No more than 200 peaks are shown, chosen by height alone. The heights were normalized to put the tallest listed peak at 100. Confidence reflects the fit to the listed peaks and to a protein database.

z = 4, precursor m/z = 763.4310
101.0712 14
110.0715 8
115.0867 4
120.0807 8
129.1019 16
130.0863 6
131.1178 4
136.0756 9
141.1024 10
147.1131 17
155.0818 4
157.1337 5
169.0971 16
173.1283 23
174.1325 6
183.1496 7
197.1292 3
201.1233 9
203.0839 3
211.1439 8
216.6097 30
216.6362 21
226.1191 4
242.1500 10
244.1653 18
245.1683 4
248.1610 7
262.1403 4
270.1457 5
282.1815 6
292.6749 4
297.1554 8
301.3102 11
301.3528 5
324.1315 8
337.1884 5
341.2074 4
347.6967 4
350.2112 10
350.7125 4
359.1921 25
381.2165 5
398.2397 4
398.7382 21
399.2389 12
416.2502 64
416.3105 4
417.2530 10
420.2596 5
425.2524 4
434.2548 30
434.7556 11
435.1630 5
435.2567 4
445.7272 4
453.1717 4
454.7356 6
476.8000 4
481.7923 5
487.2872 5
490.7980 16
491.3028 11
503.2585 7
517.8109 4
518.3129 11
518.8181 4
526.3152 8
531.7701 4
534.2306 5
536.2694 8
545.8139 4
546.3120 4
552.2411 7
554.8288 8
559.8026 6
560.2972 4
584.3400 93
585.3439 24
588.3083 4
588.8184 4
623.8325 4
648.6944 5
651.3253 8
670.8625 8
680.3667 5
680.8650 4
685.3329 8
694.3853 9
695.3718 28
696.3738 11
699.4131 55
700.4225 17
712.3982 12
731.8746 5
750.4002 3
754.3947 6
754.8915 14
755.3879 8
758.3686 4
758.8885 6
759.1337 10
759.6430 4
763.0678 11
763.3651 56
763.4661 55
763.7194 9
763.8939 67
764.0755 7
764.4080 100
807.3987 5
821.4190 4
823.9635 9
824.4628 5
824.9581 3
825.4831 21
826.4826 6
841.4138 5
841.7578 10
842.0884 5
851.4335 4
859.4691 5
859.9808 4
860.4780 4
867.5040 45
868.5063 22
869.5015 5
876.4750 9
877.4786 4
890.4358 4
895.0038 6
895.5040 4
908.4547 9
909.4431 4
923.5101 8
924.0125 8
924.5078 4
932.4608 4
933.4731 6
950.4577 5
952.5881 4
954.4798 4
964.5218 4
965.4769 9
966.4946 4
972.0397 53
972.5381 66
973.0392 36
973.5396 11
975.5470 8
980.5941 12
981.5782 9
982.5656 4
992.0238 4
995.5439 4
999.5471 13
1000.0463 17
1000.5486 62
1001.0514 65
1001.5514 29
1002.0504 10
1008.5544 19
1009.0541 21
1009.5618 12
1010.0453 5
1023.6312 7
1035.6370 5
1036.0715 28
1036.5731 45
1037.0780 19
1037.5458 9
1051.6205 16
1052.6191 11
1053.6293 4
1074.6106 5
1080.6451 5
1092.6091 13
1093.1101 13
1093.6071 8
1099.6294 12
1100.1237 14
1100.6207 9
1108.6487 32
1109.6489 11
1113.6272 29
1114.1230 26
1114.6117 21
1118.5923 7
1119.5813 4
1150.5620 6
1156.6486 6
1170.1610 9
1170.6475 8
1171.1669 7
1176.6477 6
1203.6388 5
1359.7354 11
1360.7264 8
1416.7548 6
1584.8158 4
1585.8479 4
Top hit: LRLSTQPALAGPGAAPRAEASPIIQPAPATK (0.99)
PTMs: none | Formula: C135H228N40O40 | Calculated mass: 3049.7037 Da | Precursor mass error: -2.9 ppm | Matched intensity: 62% | Measured neutral mass: 3049.695 Da | Order taken from the database: L1-Q6, P16-S21, P22-I23, P28-A29
Identified fragments:
mz,ion
101.0712,imm(Q)
129.1019,y1-18
130.0863,y1-17
141.1024,internal PA-28
147.1131,y1
155.0818,internal GP
169.0971,internal PA
173.1283,internal LS-28
174.1325,internal LS-28 13C
183.1496,internal PI-28
201.1233,internal LS
211.1439,internal PI
226.1191,internal QP
242.1500,internal IQ
248.1610,y2
270.1457,internal PAT
282.1815,internal PAL
292.6749,y6^2
297.1554,internal QPA
337.1884,internal PAPA
341.2074,b6-18^2
347.6967,y7-18^2
350.2112,b6^2
350.7125,b6^2 13C
398.2397,y4-18
398.7382,b7^2
399.2389,b7^2 13C
416.2502,y4
417.2530,y4 13C
425.2524,b8-18^2
434.2548,b8^2
434.7556,b8^2 13C
435.2567,b8^2 13C2
481.7923,b9-18^2
487.2872,y5
490.7980,b9^2
491.3028,b9^2 13C
518.3129,y10^2
518.8181,y10^2 13C
526.3152,b10^2
545.8139,b11-18^2
546.3120,b11-17^2
554.8288,b11^2
584.3400,y6
585.3439,y6 13C
694.3853,y7-18
695.3718,y7-17
696.3738,y7-17 13C
699.4131,b6
700.4225,b6 13C
712.3982,y7
823.9635,y16^2
824.4628,y16^2 13C
824.9581,y16^2 13C2
825.4831,y8
826.4826,y8 13C
867.5040,b8
868.5063,b8 13C
895.0038,y18^2
895.5040,y18^2 13C
923.5101,y19^2
924.0125,y19^2 13C
924.5078,y19^2 13C2
952.5881,a9
972.0397,y20^2
972.5381,y20^2 13C
973.0392,y20^2 13C2
973.5396,y20^2 13C3
980.5941,b9
992.0238,y21-17^2
999.5471,b21-18^2
1000.0463,b21-18^2 13C
1000.5486,y21^2
1001.0514,y21^2 13C
1001.5514,y21^2 13C2
1002.0504,y21^2 13C3
1008.5544,b21^2
1009.0541,b21^2 13C
1009.5618,b21^2 13C2
1023.6312,a10
1036.0715,y22^2
1036.5731,y22^2 13C
1037.0780,y22^2 13C2
1051.6205,b10
1052.6191,b10 13C
1053.6293,b10 13C2
1080.6451,a11
1092.6091,y23^2
1093.1101,y23^2 13C
1093.6071,y23^2 13C2
1108.6487,b11
1109.6489,b11 13C
1113.6272,b23^2
1114.1230,b23^2 13C
1170.1610,b24^2
1176.6477,y25^2
Likely co-fragmented peptide: EGHEVVGVFTIPDK (2+, m/z 763.90): y2 262.1403, b3 324.1315, y3 359.1921, b4 453.1717, b5 552.2411, b8 807.3987, y9 975.5470

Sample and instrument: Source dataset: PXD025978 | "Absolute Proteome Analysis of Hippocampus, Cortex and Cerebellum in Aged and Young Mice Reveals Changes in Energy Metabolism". The biological material was derived from Mus musculus. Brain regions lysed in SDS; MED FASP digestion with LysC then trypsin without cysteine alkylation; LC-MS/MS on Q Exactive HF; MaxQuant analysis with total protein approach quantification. Experimental condition: strain: C57BL/10J; extract: SDS lysate, MED FASP LysC and trypsin digest. Digestion was done with trypsin. Instrument: Q Exactive HF; fragmentation: HCD.